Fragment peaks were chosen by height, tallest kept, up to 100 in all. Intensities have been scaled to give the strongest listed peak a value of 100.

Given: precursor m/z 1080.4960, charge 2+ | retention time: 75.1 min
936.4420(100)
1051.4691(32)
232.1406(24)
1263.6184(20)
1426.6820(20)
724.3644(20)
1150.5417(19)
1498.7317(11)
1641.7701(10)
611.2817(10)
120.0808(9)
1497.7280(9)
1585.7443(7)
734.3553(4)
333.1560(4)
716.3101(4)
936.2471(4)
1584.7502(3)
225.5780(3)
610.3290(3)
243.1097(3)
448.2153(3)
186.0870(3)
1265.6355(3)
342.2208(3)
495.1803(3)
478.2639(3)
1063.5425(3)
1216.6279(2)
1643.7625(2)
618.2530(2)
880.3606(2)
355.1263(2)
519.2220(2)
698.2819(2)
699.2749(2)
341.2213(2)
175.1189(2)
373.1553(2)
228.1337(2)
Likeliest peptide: FGQGEGSAYLVDPDIYTDGR (99%)
Mods: none
Calculated monoisotopic mass: 2158.9807 Da
Precursor mass error: -1.5 ppm
Matched intensity: 86%
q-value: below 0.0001
Source protein: FAS1 domain-containing protein (LOC101244241, A0A3Q7JFW9)
Residues: 380-399
Organism: Solanum lycopersicum
Observed mass: 2158.977 Da
Fragment matches: {"120.0808": "immonium F", "175.1189": "y1", "186.0870": "int(GQ)", "232.1406": "y2", "243.1097": "int(GQG)", "333.1560": "b3", "373.1553": "b4-NH3", "448.2153": "y4", "519.2220": "b5", "611.2817": "y5", "716.3101": "b8-H2O", "724.3644": "y6", "880.3606": "b9-NH3", "936.4420": "y8", "1051.4691": "y9", "1150.5417": "y10", "1263.6184": "y11", "1426.6820": "y12", "1497.7280": "y13", "1498.7317": "y13 13C", "1584.7502": "y14", "1641.7701": "y15"}

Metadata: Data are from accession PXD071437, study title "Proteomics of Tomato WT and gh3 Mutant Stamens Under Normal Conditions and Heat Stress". Sample organism: Solanum lycopersicum. Stamens ground, lysed in SDT buffer, FASP tryptic digestion, nano-UPLC coupled to Q Exactive Plus orbitrap mass spectrometer. Sample conditions: strain: Micro-Tom; material: stamens from 10 mm floral buds. Digested with trypsin.